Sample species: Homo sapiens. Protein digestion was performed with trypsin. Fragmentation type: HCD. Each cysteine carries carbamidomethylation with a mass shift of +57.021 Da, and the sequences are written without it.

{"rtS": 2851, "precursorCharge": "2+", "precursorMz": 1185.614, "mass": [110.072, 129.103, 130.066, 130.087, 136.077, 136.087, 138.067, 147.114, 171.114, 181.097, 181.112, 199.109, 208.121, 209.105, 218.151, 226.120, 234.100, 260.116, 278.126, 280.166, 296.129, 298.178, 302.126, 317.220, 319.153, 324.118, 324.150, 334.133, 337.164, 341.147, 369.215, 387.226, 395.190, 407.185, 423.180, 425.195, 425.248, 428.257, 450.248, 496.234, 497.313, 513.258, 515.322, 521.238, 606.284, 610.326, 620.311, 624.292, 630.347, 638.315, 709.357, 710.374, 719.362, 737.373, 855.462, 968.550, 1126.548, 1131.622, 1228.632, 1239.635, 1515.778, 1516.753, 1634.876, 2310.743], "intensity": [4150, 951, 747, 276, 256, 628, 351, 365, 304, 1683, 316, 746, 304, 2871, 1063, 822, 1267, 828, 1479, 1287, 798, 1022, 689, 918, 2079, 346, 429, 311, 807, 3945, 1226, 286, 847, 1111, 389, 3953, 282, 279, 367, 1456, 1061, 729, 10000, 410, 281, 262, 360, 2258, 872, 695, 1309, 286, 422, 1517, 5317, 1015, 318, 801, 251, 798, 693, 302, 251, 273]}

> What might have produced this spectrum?
TWHAQISTSNLYLPQDPTVAK - very strong

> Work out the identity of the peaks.
147.11 y1 +K | 218.15 y2 +A | 317.22 y3 +V | 515.32 y5 +PT | 630.35 y6 +D | 855.46 y8 +PQ | 968.55 y9 +L | 1131.62 y10 +Y | 425.20 b3 +TWH | 496.23 b4 +A | 624.29 b5 +Q | 737.37 b6 +I | 1126.55 b10 | 1239.64 b11 +L | 620.31 b11 2+ | 1515.78 b13 +YL | 129.10 y1-H2O | 130.09 y1-NH3 | 497.31 y5-H2O | 407.19 b3-H2O | 606.28 b5-H2O | 719.36 b6-H2O | 171.11 internal-VA | 181.10 internal-PT-H2O | 199.11 internal-PT | 209.11 internal-HA | 226.12 internal-PQ | 280.17 internal-PTV-H2O | 298.18 internal-PTV | 337.16 internal-HAQ | 341.15 internal-PQD | 369.22 internal-PTVA | 450.25 internal-HAQI | 638.32 internal-PQDPTV | 110.07 immonium H | 136.08 immonium Y